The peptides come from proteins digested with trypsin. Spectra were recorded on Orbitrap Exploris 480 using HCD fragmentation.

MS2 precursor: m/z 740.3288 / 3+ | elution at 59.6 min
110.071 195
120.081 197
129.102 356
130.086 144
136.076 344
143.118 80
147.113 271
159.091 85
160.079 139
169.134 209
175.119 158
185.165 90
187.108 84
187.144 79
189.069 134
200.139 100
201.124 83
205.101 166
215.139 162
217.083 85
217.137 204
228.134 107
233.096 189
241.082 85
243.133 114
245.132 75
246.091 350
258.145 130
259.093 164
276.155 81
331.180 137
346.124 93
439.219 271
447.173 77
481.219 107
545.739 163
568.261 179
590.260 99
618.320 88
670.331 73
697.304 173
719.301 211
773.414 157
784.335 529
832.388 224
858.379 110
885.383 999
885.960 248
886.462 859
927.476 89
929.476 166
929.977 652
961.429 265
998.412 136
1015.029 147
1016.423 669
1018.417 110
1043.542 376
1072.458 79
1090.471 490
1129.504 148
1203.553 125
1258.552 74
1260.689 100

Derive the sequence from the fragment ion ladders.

The neutral mass is 2217.965 Da for the 3+ precursor at m/z 740.3288.

Take water plus a proton (19.018) as the start and read the y series from the C-terminus:
y1 147.113: +128.095 = K
y2 276.155: +129.042 = E
y3 439.219: +163.064 = Y
y4 568.261: +129.042 = E
y5 697.304: +129.043 = E
y6 784.335: +87.031 = S
y7 885.383: +101.048 = T
y8 1016.423: +131.040 = M
y9 1129.504: +113.081 = L/I
y10 1258.552: +129.048 = E
Last y -> MH+ (whole peptide): 960.42 = an open gap

The b series is read from the N-terminus and starts from a proton (1.007):
b2 233.096: +232.089 = maybe M + T; order not shown
b ion 590.260: +357.164 = an open gap
b ion 719.301: +129.041 = E
b ion 832.388: +113.087 = L/I
b ion 961.429: +129.041 = E
b ion 1090.471: +129.042 = E
b ion 1203.553: +113.082 = L/I

Result: [232.089 Da][357.164 Da]ELEELMTSEEYEK, incomplete where a mass is shown. L is written for L/I.

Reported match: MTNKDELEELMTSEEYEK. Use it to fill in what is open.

The gap of 232.089 is MT, calculated 232.088.
The gap of 357.164 is NKD, calculated 357.165.
Whole peptide: calculated 2217.966 Da, measured 2217.965.

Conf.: firm
Fragment assignments: y1-H2O+ = 129.102 | y1-NH3+ = 130.086 | imm(Y) = 136.076 | y1+ = 147.113 | a2+ = 205.101 | internal-EL-CO = 215.139 | internal-SE = 217.083 | internal-LM-CO = 217.137 | b2+ = 233.096 | internal-EE-H2O = 241.082 | internal-EL = 243.133 | internal-LM = 245.132 | y2-H2O+ = 258.145 | internal-EE = 259.093 | y2+ = 276.155 | internal-SEE = 346.124 | y3+ = 439.219 | internal-TSEE = 447.173 | b8++ = 481.219 | b9++ = 545.739 | y4+ = 568.261 | b5+ = 590.260 | y5+ = 697.304 | b6+ = 719.301 | y6+ = 784.335 | b7+ = 832.388 | y7+ = 885.383 | b8+ = 961.429 | y8-H2O+ = 998.412 | y8+ = 1016.423 | b9-H2O+ = 1072.458 | b9+ = 1090.471 | y9+ = 1129.504 | b10+ = 1203.553 | y10+ = 1258.552